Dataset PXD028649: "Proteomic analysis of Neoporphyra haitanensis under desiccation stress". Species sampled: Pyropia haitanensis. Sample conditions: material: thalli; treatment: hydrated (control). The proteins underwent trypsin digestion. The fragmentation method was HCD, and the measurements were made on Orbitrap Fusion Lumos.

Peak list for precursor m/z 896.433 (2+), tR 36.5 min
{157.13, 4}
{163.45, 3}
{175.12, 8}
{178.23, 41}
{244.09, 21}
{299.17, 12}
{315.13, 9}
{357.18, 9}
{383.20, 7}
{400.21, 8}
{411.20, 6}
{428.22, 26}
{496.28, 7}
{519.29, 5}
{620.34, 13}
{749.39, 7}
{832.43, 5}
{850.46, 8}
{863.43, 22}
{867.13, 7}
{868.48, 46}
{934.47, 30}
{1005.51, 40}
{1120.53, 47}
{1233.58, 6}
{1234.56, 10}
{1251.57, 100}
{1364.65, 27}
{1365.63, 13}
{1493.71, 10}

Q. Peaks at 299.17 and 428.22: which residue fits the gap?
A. For a gap of 129.05, the match is glutamate (E), with residue mass 129.04.

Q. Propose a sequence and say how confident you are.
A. LANEIMDAANETGSSIR, probability 99%

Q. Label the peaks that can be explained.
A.
  157.13 a2
  175.12 y1
  244.09 internal-NE
  299.17 b3
  315.13 internal-ANE
  357.18 internal-NEI
  428.22 b4
  519.29 y5
  620.34 y6
  749.39 y7
  863.43 y8
  934.47 y9
  1005.51 y10
  1120.53 y11
  1233.58 y12-H2O
  1234.56 y12-NH3
  1251.57 y12
  1364.65 y13
  1493.71 y14

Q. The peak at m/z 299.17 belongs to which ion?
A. m/z 299.17 = b3; the first 3 residues (LAN), charge 1+.

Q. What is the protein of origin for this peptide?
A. Small ribosomal subunit protein uS7c (rps7, M9PS06), residues 120 to 136.

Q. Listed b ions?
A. b3 and b4.